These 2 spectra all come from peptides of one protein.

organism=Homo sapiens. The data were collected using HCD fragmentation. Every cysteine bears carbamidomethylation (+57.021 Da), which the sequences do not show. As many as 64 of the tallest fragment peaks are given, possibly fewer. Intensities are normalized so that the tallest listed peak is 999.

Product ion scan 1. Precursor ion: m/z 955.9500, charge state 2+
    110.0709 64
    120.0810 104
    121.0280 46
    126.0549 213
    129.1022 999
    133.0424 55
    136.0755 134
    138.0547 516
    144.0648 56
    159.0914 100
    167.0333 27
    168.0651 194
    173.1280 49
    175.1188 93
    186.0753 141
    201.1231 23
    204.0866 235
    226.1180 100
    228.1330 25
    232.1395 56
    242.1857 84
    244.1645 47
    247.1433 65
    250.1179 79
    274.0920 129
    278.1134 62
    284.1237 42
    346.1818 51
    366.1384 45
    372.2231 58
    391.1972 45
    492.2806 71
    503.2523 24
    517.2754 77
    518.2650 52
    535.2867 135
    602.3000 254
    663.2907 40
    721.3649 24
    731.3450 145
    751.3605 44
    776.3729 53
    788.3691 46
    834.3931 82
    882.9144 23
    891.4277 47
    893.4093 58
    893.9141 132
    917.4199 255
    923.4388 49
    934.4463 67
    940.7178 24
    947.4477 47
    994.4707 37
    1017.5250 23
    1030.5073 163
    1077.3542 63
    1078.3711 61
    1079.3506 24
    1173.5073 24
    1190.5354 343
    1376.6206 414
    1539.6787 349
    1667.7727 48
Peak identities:
175.12	y1
232.14	y2
346.18	y3
602.30	y6
731.35	y7
917.42	y8
1030.51	y9
1190.54	y10
1376.62	y11
1539.68	y12
1667.77	y13
834.39	y13²⁺
372.22	b3
535.29	b4
721.36	b5
994.47	b7
1173.51	y10-NH3
226.12	b2-H2O
517.28	b4-H2O
518.27	b4-NH3
242.19	int IK
133.04	immonium C(cam)
136.08	immonium Y
159.09	immonium W
Match: [Carbamyl]-SIKYWCLWEGAQNGR - 0.99

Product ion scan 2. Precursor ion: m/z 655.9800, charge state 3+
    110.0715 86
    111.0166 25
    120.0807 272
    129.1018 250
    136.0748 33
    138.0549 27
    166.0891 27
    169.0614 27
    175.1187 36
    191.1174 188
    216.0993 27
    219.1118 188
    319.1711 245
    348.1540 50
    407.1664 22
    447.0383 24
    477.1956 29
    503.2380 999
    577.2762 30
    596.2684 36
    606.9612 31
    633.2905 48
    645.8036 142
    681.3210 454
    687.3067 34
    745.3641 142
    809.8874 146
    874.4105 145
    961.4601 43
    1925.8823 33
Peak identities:
175.12	y1
319.17	y3
633.29	y6
503.24	y9²⁺
596.27	y11²⁺
645.80	y12²⁺
681.32	y13²⁺
745.36	y14²⁺
809.89	y15²⁺
874.41	y16²⁺
219.11	b2
348.15	b3
477.20	b4
961.46	b9
191.12	a2
120.08	immonium F
Match: FAEEKAVADTRDQADGSR - 0.99

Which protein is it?
Polymeric immunoglobulin receptor (PIGR, P01833).

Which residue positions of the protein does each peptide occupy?
SIKYWCLWEGAQNGR (380-394), FAEEKAVADTRDQADGSR (605-622).

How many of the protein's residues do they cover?
The peptides cover 33 of the 764 residues, i.e. 4%.